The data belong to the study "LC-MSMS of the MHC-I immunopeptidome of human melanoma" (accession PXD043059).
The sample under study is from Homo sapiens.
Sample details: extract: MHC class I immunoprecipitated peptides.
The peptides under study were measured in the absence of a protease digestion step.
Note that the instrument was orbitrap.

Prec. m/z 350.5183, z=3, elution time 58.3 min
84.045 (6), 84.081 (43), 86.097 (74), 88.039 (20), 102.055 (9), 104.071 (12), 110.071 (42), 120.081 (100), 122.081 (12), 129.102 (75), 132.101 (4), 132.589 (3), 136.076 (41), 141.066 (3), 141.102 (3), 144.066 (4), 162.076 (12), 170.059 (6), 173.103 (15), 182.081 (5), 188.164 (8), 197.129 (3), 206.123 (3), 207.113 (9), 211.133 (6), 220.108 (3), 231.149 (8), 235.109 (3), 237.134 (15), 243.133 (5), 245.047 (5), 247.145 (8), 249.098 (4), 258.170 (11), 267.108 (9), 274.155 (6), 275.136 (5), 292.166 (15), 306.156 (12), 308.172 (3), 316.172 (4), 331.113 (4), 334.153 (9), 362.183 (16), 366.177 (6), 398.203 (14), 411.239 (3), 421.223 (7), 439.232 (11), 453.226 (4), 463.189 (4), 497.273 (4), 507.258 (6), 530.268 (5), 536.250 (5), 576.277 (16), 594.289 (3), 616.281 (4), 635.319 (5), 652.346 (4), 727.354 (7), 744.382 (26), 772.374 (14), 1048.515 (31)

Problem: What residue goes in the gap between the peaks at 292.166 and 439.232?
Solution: Gap: 147.066 | Match: phenylalanine (F) | Residue mass: 147.068

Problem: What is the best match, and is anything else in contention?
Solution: KYFNVHEL (99%)

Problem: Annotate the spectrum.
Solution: imm E-H2O at 84.045, imm K-NH3 at 84.081, imm L/I at 86.097, imm E at 102.055, imm H at 110.071, imm F at 120.081, y1+ at 132.101, imm Y at 136.076, int VH at 237.134, y2-H2O+ at 243.133, int HE-H2O at 249.098, int HE at 267.108, b2-H2O+ at 274.155, b2-NH3+ at 275.136, b2+ at 292.166, y5++ at 306.156, int VHE at 366.177, y3+ at 398.203, a3+ at 411.239, b3-H2O+ at 421.223, b3+ at 439.232, y4+ at 497.273, b4-NH3+ at 536.250, y5-NH3+ at 594.289, b5-NH3+ at 635.319, b5+ at 652.346, b6-NH3+ at 772.374

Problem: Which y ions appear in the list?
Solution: y1, y3, y4 and y5.

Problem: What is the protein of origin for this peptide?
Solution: Transport and Golgi organization protein 1 homolog (MIA3, Q5JRA6), residues 941 to 948.

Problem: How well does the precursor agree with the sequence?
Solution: Computed m/z 350.5187, giving -1.1 ppm error.